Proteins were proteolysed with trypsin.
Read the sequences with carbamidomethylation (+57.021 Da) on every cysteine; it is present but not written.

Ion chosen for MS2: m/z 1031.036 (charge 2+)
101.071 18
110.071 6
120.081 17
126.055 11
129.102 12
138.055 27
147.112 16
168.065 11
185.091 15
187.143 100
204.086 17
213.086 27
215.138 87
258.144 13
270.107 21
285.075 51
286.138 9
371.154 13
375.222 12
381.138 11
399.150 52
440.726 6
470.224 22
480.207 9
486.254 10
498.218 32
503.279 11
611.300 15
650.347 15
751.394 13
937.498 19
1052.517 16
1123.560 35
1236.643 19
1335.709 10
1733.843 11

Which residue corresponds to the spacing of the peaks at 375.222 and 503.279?
The gap amounts to 128.057; the matching residue is glutamine (Q) at residue mass 128.059.

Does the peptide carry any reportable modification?
The answer is no.

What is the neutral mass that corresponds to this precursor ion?
That works out to 2060.057 Da: (m/z − 1.00728) × 2.

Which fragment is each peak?
immonium Q	101.071
immonium F	120.081
y1-H2O+	129.102
y1+	147.112
PD-CO internal	185.091
a2+	187.143
PD internal	213.086
b2+	215.138
y2-H2O+	258.144
PDG internal	270.107
GEV internal	286.138
y3+	375.222
PDGE internal	399.150
y4-NH3+	486.254
PDGEV internal	498.218
y4+	503.279
PDGEVI internal	611.300
y5+	650.347
y6+	751.394
y8+	937.498
y9+	1052.517
y10+	1123.560
y11+	1236.643
y12+	1335.709
y16+	1733.843

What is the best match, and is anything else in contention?
* TILPDGEVIADSVTFQVEK | 0.99

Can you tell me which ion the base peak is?
For m/z 187.143, the assignment is a2+: the first 2 residues (TI), charge 1+, minus CO.